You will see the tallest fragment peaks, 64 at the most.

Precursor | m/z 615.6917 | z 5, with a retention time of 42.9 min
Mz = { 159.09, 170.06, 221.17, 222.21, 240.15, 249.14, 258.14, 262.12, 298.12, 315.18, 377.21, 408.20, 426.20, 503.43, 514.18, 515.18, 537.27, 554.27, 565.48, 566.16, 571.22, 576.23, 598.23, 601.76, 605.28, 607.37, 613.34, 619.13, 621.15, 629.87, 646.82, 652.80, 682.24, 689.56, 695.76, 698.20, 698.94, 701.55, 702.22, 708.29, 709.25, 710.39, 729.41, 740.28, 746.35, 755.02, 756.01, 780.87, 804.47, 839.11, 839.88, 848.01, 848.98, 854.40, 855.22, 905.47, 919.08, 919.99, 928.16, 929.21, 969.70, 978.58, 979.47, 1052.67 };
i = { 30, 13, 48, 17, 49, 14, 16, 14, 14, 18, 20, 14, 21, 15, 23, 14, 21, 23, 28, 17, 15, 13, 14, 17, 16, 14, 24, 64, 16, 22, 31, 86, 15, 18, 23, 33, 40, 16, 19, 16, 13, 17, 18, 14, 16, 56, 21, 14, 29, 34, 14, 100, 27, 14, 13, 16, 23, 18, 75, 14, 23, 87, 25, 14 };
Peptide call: EKWQQGNTFTC(cam)SVLHEGLHNHH(cam)TEK, 25%; or EKWQQGNTFTC(cam)SVLHEGLHNH(cam)HTEK, 25%; or EKWQQGNTFTC(cam)SVLHEGLHNHHTE(cam)K, 10%; or EKWQQGNTFTC(cam)SVLHEGLH(cam)NHHTEK, 5%
Observed mass: 3073.422 Da
Peak assignments under the best match:
159.09	Imm-W
240.15	b_2-H2O
258.14	b_2
377.21	y_3
426.20	b_3-H2O
554.27	b_4-H2O or y_4-NH3
571.22	y_4
619.13	y_15+++
629.87	y_10++
652.80	y_16+++
708.29	y_5
740.28	b_6-NH3
755.02	y_12++
804.47	y_13++ or y_6-H2O
848.01	y_14++
854.40	b_7-NH3
928.16	y_15++
978.58	y_16++

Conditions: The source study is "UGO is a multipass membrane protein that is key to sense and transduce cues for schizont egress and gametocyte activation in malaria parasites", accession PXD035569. The analysed material came from Plasmodium berghei ANKA. Experimental condition: strain: ANKA; material: purified gametocytes; extract: co-immunoprecipitation, on-bead trypsin digest. Proteins were proteolysed with trypsin. Note that the instrument was Orbitrap Fusion Lumos. MS2 resolution: low (0.5 m/z tolerance).